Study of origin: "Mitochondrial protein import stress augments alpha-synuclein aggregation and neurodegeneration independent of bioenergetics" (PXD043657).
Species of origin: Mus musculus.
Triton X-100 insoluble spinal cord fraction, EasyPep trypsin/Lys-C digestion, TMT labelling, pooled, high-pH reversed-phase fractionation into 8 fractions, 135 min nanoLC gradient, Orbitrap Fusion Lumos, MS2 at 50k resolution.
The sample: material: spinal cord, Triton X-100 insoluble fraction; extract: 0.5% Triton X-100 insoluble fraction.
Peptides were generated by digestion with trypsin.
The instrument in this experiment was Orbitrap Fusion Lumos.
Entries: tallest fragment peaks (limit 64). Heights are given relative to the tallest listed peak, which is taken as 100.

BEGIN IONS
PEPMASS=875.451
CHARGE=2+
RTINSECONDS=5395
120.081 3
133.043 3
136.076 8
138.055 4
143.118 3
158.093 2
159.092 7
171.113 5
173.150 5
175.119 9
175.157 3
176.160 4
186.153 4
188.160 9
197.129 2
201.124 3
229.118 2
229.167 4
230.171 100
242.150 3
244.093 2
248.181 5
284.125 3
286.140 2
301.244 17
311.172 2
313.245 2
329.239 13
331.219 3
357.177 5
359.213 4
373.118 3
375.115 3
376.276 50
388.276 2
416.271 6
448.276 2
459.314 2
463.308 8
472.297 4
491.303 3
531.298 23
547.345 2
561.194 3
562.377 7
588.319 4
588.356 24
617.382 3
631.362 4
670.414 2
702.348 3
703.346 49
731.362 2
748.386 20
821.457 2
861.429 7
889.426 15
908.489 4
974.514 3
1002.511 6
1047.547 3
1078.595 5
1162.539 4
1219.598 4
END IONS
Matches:
1. (+229.16)-VSDGDWIC(+57.02)PDK(+229.16), 0.99
PTMs: a TMT 6/10/11-plex tag on the N-terminus, carbamidomethylation on C8 and a TMT 6/10/11-plex tag on K11 | Molecular formula: C71[13C]8H122N16[15N]2O24S | Species: Mus musculus | Measured neutral mass: 1748.887 Da | Residues the ladder does not order: none
Peaks accounted for: whole tag = 230.17, y1 = 376.28, b5 = 703.35, y3 = 588.36, b3 = 531.30, y4 = 748.39, a1 = 301.24, b6 = 889.43, b1 = 329.24, a6 = 861.43, W immonium = 159.09, b2 = 416.27, b7 = 1002.51, b8 = 1162.54, b4 = 588.32, y8 = 1219.60, y2 = 491.30, y6 = 1047.55, int(SDGD) = 375.12, int(C(+57.02)PD) = 373.12, C(cam) immonium = 133.04, a7 = 974.51, a2 = 388.28, y4-NH3 = 731.36